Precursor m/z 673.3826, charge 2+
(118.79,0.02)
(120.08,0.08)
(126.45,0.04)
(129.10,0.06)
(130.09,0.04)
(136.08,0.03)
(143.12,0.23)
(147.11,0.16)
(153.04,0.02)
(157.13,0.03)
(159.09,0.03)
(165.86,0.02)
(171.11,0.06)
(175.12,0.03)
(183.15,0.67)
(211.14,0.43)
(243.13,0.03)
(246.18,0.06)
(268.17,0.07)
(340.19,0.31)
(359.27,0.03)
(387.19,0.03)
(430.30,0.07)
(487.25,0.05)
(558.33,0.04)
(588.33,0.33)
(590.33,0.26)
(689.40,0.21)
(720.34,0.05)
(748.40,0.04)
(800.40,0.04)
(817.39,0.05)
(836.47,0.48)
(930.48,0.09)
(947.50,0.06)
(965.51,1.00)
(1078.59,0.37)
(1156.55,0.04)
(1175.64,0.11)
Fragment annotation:
ion	m/z
imm(F)	120.08
y1-H2O	129.10
y1-NH3	130.09
a2	143.12
y1	147.11
b2	171.11
int(LP-CO)	183.15
int(LP)	211.14
int(LE)	243.13
y2	246.18
b3	268.17
int(PLE)	340.19
y3	359.27
y4	430.30
int(PLEF)	487.25
y10++	588.33
y5	590.33
y6	689.40
y7	836.47
y8-H2O	947.50
y8	965.51
y9	1078.59
y10	1175.64
Top hit: GLPLEFVC(+57.02)ALVK
Assignment confidence: near certain, 99%
Other possibilities: none
Monoisotopic mass: 1344.7475 Da
Precursor mass error: +2.3 ppm
Explained intensity: 89%
Cleavages seen: 10 of 11
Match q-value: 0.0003
Observed mass: 1344.751 Da
Specificity: one end was not made by the enzyme
Order taken from the database: G1-L2

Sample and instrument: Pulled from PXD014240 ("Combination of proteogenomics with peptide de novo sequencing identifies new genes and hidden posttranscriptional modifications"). The material is from Sordaria macrospora. Sample details: strain: R19027 (wild type); genotype: wild type; genome: PRJNA391581; material: mycelium; time: 7 days; medium: BMM liquid medium; method: trypsin digestion, pH 8. Proteolysis: trypsin.